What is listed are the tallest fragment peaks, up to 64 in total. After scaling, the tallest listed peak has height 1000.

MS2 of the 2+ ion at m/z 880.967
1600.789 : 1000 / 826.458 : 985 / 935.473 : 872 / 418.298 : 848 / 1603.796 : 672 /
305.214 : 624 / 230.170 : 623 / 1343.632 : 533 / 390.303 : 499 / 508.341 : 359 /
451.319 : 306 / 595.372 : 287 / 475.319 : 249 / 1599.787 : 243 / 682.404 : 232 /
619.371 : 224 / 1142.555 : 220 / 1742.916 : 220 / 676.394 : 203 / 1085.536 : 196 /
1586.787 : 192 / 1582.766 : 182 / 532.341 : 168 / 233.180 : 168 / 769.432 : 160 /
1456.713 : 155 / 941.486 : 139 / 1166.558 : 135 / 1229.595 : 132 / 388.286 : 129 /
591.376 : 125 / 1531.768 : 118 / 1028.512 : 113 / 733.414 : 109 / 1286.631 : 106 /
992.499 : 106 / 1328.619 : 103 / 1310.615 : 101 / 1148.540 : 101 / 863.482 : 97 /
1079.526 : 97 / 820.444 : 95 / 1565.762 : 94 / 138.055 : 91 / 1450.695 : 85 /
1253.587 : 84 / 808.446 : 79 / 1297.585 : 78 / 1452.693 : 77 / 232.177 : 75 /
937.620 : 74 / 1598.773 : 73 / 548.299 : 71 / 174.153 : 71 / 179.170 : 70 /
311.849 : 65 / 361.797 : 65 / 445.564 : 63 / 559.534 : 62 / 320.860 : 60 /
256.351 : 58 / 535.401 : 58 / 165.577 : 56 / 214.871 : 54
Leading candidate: [+304.2071]-LGGSGGSN[+0.9840]GSSSGK[+304.2071]
Assignment confidence: 99%
Also possible: none in contention
Mods: a TMTpro tag on the N-terminus, deamidation on N8 and a TMTpro tag on K14; Molecular formula: C59[13C]14H123N17[15N]4O28; Calculated mass: 1759.9198 Da; Protein match: RNA-binding protein 15 (Rbm15, Q0VBL3); Protein's organism: Mus musculus; Order taken from the database: none
Fragment ions: 451.319 -> y1, 508.341 -> y2, 595.372 -> y3, 682.404 -> y4, 769.432 -> y5, 826.458 -> y6, 941.486 -> y7, 1028.512 -> y8, 1085.536 -> y9, 1142.555 -> y10, 1229.595 -> y11, 1343.632 -> y13, 418.298 -> b1, 475.319 -> b2, 532.341 -> b3, 619.371 -> b4, 676.394 -> b5, 733.414 -> b6, 820.444 -> b7, 935.473 -> b8, 992.499 -> b9, 1079.526 -> b10, 1166.558 -> b11, 1253.587 -> b12, 1310.615 -> b13, 808.446 -> y6-H2O, 1148.540 -> b11-H2O, 390.303 -> a1, 591.376 -> a4, 305.214 -> tag ion

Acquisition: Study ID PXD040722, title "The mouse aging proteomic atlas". The sample was taken from Mus musculus. Enzymatic digestion was performed using trypsin. These spectra were measured on Orbitrap Fusion Lumos.